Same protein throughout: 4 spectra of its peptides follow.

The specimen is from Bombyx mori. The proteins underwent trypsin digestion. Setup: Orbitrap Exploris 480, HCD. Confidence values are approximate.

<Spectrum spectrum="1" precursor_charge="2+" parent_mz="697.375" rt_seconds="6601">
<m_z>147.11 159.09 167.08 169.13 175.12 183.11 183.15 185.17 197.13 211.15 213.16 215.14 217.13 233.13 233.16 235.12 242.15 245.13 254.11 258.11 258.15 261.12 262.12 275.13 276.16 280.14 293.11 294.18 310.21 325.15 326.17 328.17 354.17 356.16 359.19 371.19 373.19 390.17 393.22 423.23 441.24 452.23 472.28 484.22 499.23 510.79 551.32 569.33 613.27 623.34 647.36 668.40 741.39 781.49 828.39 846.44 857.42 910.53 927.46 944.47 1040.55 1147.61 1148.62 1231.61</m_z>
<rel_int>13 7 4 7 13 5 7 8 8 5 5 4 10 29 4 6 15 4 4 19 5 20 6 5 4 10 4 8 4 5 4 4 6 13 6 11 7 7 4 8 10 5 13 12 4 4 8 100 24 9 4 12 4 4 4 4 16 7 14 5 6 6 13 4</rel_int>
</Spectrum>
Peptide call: [-17.0265]-QMLQELVPPVEK - near certain, 99%
Assigned peaks:
147.11  y(1)
258.15  y(2)-H2O
276.16  y(2)
294.18  int VPP
310.21  int LVP
326.17  int PVE
328.17  a(3)
356.16  b(3)
371.19  int LQE
373.19  int MLQ
423.23  int PPVE
472.28  y(4)
484.22  b(4)
510.79  y(9)-H2O^2+
551.32  y(5)-H2O
569.33  y(5)
613.27  b(5)
668.40  y(6)
781.49  y(7)
910.53  y(8)

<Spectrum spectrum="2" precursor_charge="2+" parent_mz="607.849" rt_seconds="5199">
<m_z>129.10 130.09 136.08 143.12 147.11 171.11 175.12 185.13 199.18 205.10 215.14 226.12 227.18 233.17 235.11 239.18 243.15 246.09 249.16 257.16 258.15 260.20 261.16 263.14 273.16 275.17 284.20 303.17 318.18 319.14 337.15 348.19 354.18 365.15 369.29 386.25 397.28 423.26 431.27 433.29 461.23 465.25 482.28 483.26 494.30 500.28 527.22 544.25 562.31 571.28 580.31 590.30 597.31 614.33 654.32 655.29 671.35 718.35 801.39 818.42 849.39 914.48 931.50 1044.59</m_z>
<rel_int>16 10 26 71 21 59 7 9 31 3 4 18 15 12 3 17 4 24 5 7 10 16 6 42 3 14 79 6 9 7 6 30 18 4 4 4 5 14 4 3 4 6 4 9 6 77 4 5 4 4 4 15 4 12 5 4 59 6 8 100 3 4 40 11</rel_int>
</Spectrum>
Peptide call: GILLFGNPQQK - near certain, 99%
Assigned peaks:
129.10  y(1)-H2O
130.09  y(1)-NH3
143.12  a(2)
147.11  y(1)
171.11  b(2)
199.18  int IL-CO
205.10  int FG
226.12  int PQ
227.18  int IL
233.17  int LF-CO
257.16  y(2)-H2O
258.15  y(2)-NH3
261.16  int LF
275.17  y(2)
284.20  b(3)
318.18  int LFG
319.14  int FGN
354.18  int PQQ
369.29  a(4)
397.28  b(4)
431.27  int LLFG
482.28  y(4)-H2O
483.26  y(4)-NH3
500.28  y(4)
597.31  y(5)-NH3
614.33  y(5)
654.32  y(6)-NH3
671.35  y(6)
801.39  y(7)-NH3
818.42  y(7)
914.48  y(8)-NH3
931.50  y(8)
1044.59  y(9)

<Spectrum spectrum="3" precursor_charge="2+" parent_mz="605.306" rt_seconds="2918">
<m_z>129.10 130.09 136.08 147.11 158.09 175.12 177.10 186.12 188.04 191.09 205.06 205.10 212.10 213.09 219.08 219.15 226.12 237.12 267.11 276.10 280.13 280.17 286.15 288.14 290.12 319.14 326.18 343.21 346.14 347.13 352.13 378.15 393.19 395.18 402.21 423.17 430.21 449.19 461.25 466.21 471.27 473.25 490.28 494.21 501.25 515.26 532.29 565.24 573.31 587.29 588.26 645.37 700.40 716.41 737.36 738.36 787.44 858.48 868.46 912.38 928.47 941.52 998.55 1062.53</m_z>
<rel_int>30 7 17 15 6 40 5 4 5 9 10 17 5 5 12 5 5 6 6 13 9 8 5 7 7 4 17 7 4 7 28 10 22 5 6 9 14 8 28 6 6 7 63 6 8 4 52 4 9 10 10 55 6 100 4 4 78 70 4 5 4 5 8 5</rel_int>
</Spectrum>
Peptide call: FGM[+15.9949]AAALAGTQR - near certain, 99%
Assigned peaks:
158.09  y(1)-NH3
175.12  y(1)
177.10  a(2)
191.09  int M[+15.9949]A-CO
205.06  int GM[+15.9949]
205.10  b(2)
219.08  int M[+15.9949]A
276.10  int GM[+15.9949]A
286.15  y(2)-NH3
290.12  int M[+15.9949]AA
352.13  b(3)
395.18  a(4)
423.17  b(4)
430.21  b(5)-CH4SO
461.25  y(4)
466.21  a(5)
494.21  b(5)
501.25  b(6)-CH4SO
515.26  y(5)-NH3
532.29  y(5)
565.24  b(6)
573.31  prec-CH4SO^2+
645.37  y(6)
716.41  y(7)
787.44  y(8)
858.48  y(9)
941.52  y(10)-CH4SO
998.55  y(11)-CH4SO
1062.53  y(11)

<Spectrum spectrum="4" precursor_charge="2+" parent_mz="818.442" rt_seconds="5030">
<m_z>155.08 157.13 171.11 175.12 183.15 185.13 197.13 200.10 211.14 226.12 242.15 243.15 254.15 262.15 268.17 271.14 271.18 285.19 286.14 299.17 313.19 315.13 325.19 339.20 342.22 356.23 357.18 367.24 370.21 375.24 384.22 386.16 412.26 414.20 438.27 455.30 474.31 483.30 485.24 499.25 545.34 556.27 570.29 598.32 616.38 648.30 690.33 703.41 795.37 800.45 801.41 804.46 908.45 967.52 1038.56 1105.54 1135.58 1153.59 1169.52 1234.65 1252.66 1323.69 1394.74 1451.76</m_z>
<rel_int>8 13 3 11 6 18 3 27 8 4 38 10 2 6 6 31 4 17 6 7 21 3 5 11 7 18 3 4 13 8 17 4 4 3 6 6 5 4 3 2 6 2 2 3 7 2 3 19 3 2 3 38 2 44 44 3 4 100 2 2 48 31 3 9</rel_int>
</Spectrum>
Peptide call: LAGAAVDAYTSAAVLSR - near certain, 99%
Assigned peaks:
157.13  a(2)
171.11  int AV
175.12  y(1)
185.13  b(2)
200.10  int AGA
242.15  b(3)
262.15  y(2)
271.14  int AGAA
285.19  a(4)
286.14  int AVD
299.17  int GAAV
313.19  b(4)
356.23  a(5)
357.18  int AAVD
375.24  y(3)
384.22  b(5)
455.30  a(6)
474.31  y(4)
483.30  b(6)
545.34  y(5)
598.32  b(7)
616.38  y(6)
703.41  y(7)
804.46  y(8)
967.52  y(9)
1038.56  y(10)
1135.58  y(11)-H2O
1153.59  y(11)
1234.65  y(12)-H2O
1252.66  y(12)
1323.69  y(13)
1394.74  y(14)
1451.76  y(15)

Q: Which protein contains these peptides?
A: Very long-chain specific acyl-CoA dehydrogenase, mitochondrial (A0A8R2LU12).

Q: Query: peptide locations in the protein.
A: QMLQELVPPVEK (74-85), GILLFGNPQQK (162-172), FGMAAALAGTQR (313-324), LAGAAVDAYTSAAVLSR (539-555).

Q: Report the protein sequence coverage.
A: 52 of 625 residues (8%).